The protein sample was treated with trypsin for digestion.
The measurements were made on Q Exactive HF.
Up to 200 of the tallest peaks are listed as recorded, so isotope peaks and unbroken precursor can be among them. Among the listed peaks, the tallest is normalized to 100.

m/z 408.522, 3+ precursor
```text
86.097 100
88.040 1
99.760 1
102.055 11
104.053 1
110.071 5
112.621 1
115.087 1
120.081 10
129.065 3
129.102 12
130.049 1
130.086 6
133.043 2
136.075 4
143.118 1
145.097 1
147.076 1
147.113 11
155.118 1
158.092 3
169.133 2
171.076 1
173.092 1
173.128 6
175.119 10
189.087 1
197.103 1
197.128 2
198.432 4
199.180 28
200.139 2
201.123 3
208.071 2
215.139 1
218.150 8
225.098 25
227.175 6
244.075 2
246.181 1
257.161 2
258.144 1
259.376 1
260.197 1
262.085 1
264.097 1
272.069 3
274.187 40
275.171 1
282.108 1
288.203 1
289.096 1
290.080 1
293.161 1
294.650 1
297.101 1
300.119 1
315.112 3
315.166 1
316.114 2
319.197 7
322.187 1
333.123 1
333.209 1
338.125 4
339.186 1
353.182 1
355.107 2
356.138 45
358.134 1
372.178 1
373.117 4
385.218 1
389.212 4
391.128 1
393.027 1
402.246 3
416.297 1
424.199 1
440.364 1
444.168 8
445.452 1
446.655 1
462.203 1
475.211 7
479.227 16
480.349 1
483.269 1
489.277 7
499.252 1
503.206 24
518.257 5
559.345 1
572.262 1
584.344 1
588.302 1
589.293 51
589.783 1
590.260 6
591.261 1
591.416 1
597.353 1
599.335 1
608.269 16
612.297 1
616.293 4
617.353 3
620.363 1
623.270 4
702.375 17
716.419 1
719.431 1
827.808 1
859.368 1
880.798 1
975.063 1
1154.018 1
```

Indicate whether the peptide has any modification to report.
Yes, it bears carbamidomethylation on C7.

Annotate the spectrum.
mz,ion
86.10,imm(L/I)
102.06,imm(E)
104.05,imm(M)
110.07,imm(H)
120.08,imm(F)
129.10,y1-H2O
130.09,y1-NH3
133.04,imm(C(cam))
145.10,internal TA-CO
147.11,y1
173.09,internal TA
197.10,a2
200.14,y2-H2O
201.12,y2-NH3
218.15,y2
225.10,b2
244.08,internal C[Carbamidomethyl]T-H2O
262.09,internal C[Carbamidomethyl]T
272.07,internal EC[Carbamidomethyl]-H2O
290.08,internal EC[Carbamidomethyl]
315.11,internal C[Carbamidomethyl]TA-H2O
319.20,y3
333.12,internal C[Carbamidomethyl]TA
338.13,b3-H2O
356.14,b3
373.12,internal EC[Carbamidomethyl]T-H2O
391.13,internal EC[Carbamidomethyl]T
462.20,y4-NH3
475.21,a4
479.23,y4
503.21,b4
590.26,y5-H2O
591.26,y5-H2O isotope
608.27,y5
616.29,b5

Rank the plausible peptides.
{"SHMFIEC[Carbamidomethyl]TAK": "high, 99%"}
Further peaks fit a co-eluting peptide: LLAEDVR (2+), giving y1 175.12, b2 227.18, y2 274.19, y3 389.21, y4 518.26, y5 589.29, y6 702.38